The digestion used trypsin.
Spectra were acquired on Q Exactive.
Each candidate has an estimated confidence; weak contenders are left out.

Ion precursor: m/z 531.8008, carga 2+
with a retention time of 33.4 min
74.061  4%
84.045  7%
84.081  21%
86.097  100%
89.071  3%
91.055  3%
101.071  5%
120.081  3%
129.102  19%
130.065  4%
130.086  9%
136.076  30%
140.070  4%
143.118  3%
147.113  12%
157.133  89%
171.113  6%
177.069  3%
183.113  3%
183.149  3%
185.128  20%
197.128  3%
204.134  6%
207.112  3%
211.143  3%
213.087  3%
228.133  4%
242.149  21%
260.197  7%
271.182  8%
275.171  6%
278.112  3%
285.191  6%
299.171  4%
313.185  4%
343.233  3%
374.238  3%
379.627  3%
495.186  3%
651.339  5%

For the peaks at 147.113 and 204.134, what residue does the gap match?
Gap of 57.021 observed, consistent with residue mass 57.021 for glycine (G).

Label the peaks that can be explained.
84.081 -> K-NH3 immonium, 86.097 -> L/I immonium, 129.102 -> y1-H2O, 130.086 -> y1-NH3, 136.076 -> Y immonium, 143.118 -> IG-CO internal, 147.113 -> y1, 157.133 -> a2, 171.113 -> IG internal, 185.128 -> b2, 204.134 -> y2, 228.133 -> GAV internal, 242.149 -> b3, 275.171 -> y3, 278.112 -> GGY internal, 285.191 -> a4, 313.185 -> b4, 374.238 -> y4, 651.339 -> y7

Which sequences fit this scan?
AIGAVGGYVAGK
Estimated confidence: 0.99
Other possibilities: none

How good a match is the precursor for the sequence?
The calculated value is m/z 531.8007, and the resulting error is +0.1 ppm.

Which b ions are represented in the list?
b2, b3 and b4.